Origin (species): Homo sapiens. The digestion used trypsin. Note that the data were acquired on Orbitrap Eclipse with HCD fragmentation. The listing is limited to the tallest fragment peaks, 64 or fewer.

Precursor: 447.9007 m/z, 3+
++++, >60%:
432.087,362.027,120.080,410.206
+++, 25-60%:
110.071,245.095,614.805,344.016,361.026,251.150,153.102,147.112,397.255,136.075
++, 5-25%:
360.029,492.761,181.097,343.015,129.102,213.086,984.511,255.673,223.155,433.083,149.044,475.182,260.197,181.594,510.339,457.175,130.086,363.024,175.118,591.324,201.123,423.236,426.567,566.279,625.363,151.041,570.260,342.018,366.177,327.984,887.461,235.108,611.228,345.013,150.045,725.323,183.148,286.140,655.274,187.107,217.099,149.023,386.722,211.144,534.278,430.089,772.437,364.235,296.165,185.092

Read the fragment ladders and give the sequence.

With m/z 447.9007 and charge 3+, the precursor has a neutral mass of 1340.680 Da.

In the y series, reading runs from the C-terminus and begins at water plus a proton (19.018):
y1 147.112: +128.094 = K
y2 260.197: +113.085 = L/I
y3 397.255: +137.058 = H
y4 510.339: +113.084 = L/I
y5 625.363: +115.024 = D
y6 772.437: +147.074 = F
y7 887.461: +115.024 = D
y8 984.511: +97.050 = P
Whole peptide (MH+) minus the last y ion: 357.18 = an unread stretch

b series (read from the N-terminus; start 1.007, a proton):
b2 211.144: +210.137 = possibly L/I + P
b 570.260: +359.116 = an unread stretch

Between the cleavages of b 211.144 and y 984.511, by the precursor mass: 147.04 = M(+15.99)

From these steps alone: (210.137 Da)M[+15.9949]PDFDLHLK. Each L may be isoleucine.

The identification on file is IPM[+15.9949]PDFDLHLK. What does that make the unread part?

Gap 210.137 -> IP (210.137)
The peptide's calculated mass is 1340.680 Da.

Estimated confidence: 99%
Fragment matches:
110.071: Imm-H
120.080: Imm-F
129.102: y1-H2O
130.086: y1-NH3
147.112: y1
183.148: a2
211.144: b2
255.673: y4^2
260.197: y2
364.235: internal LHL
366.177: internal DLH
386.722: y6^2
397.255: y3
410.206: y10^3
426.567: precursor-CH4SO^3
457.175: internal PM[+15.9949]PD
475.182: internal PDFD
492.761: y8^2
510.339: y4
534.278: y9-CH4SO^2
566.279: y9^2
570.260: b5
614.805: y10^2
625.363: y5
725.323: internal PDFDLH
772.437: y6
887.461: y7
984.511: y8